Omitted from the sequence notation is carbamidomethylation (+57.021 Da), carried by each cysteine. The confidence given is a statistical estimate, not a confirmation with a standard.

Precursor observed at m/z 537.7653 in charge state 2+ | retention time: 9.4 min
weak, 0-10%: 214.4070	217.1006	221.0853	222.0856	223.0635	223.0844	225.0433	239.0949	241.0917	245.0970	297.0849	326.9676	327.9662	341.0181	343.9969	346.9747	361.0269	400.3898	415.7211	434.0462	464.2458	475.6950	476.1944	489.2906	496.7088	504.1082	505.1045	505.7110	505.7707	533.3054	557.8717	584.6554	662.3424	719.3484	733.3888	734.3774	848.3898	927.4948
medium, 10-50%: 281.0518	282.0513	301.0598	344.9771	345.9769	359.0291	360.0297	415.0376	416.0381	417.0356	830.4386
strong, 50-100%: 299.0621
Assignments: 533.3054 is y4, 662.3424 is y5, 733.3888 is y6, 830.4386 is y7, 415.7211 is y7++, 927.4948 is y8, 464.2458 is y8++, 245.0970 is b2, 217.1006 is a2, 505.7707 is precursor-CH4SO++
Proposed peptide: M(+15.99)PPAEK(+72.02)ASR, probability 35%
Observed mass: 1073.516 Da

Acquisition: Sample source (organism): Homo sapiens. Experimental condition: strain: HepG2; material: cells; health: hepatoblastoma; genotype: wild type; extract: lysine lactylation peptide enrichment (pan anti-Kla). Digestion protease: trypsin. Precursors were fragmented using HCD; instrument: Q Exactive HF.